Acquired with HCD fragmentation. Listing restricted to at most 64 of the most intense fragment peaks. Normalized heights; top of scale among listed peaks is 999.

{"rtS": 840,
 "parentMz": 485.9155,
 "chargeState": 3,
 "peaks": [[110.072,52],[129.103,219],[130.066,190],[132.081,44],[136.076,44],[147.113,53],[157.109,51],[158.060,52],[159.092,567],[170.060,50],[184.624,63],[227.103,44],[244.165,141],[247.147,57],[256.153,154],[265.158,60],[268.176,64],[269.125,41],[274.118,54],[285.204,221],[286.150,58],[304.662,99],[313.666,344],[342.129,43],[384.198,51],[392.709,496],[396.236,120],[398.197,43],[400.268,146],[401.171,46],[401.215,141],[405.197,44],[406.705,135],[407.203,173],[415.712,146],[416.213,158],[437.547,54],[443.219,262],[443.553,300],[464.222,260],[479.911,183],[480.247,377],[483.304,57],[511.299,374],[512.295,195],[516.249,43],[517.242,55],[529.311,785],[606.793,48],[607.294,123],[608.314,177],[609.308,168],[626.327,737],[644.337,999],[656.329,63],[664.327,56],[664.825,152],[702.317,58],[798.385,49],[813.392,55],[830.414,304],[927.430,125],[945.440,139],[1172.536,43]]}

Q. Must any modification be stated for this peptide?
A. No reportable modification.

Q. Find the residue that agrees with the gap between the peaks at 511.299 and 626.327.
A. Measured gap 115.028 versus residue mass 115.027: a match to aspartate (D).

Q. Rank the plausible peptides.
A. KPREDWDEPKR, fairly high, 85% or KRPEDWDEPKR, very low, 10%

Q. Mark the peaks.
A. 400.268 -> y3 | 529.311 -> y4 | 265.158 -> y4²⁺ | 644.337 -> y5 | 830.414 -> y6 | 415.712 -> y6²⁺ | 945.440 -> y7 | 664.327 -> y10²⁺ | 443.219 -> y10³⁺ | 511.299 -> b4 | 256.153 -> b4²⁺ | 626.327 -> b5 | 313.666 -> b5²⁺ | 406.705 -> b6²⁺ | 927.430 -> b7 | 464.222 -> b7²⁺ | 157.109 -> y1-H2O | 285.204 -> y2-H2O | 813.392 -> y6-NH3 | 407.203 -> y6-NH3²⁺ | 606.793 -> y9-H2O²⁺ | 247.147 -> b4-H2O²⁺ | 608.314 -> b5-H2O | 609.308 -> b5-NH3 | 304.662 -> b5-H2O²⁺ | 398.197 -> b6-NH3²⁺ | 483.304 -> a4 | 479.911 -> p-H2O³⁺ | 480.247 -> p-NH3³⁺ | 227.103 -> int(EP) | 286.150 -> int(RE) | 342.129 -> int(DEP) | 159.092 -> immonium W | 443.553 -> y10³⁺ isotope